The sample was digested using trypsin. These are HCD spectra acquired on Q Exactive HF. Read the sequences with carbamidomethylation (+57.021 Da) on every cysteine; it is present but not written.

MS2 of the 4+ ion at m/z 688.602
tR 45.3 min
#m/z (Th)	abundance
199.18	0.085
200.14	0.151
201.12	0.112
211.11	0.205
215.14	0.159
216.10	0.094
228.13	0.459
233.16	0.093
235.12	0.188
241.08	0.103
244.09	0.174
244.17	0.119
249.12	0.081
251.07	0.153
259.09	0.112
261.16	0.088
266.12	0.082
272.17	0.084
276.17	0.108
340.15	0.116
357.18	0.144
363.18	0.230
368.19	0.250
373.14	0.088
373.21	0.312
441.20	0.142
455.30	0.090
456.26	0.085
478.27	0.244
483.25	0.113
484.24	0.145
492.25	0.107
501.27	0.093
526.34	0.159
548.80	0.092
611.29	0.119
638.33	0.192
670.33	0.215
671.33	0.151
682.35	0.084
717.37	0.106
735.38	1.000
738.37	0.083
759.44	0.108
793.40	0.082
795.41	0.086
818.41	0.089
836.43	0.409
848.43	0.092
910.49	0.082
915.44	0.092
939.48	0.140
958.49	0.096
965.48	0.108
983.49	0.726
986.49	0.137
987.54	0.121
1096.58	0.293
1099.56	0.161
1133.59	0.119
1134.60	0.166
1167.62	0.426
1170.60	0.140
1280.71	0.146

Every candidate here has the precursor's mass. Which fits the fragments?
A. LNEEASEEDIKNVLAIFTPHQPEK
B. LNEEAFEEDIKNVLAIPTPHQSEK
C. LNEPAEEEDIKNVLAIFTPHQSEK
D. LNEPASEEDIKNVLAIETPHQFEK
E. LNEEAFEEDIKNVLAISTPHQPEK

Option A. Matched fragment ions of the b and y series: 16 for A, 4 for B, 3 for C, 2 for D and 10 for E.

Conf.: confident
Ion assignments: a(2) (200.14), b(2)-NH3 (211.11), int NE-CO (216.10), b(2) (228.13), int IF-CO (233.16), int PH (235.12), int EE-H2O (241.08), int NE (244.09), int FT (249.12), int EE (259.09), int IF (261.16), int HQ (266.12), b(3)-NH3 (340.15), b(3) (357.18), int PHQ (363.18), y(6)++ (368.19), int NEE (373.14), y(3) (373.21), int IKNV (455.30), y(4)-H2O (483.25), y(4)-NH3 (484.24), y(8)++ (492.25), y(4) (501.27), y(9)++ (548.80), y(5) (638.33), y(6)-H2O (717.37), y(6) (735.38), y(7)-H2O (818.41), y(7) (836.43), b(17)++ (958.49), y(8)-H2O (965.48), y(8) (983.49), y(9) (1096.58), y(20)++ (1133.59), y(10) (1167.62), y(11) (1280.71)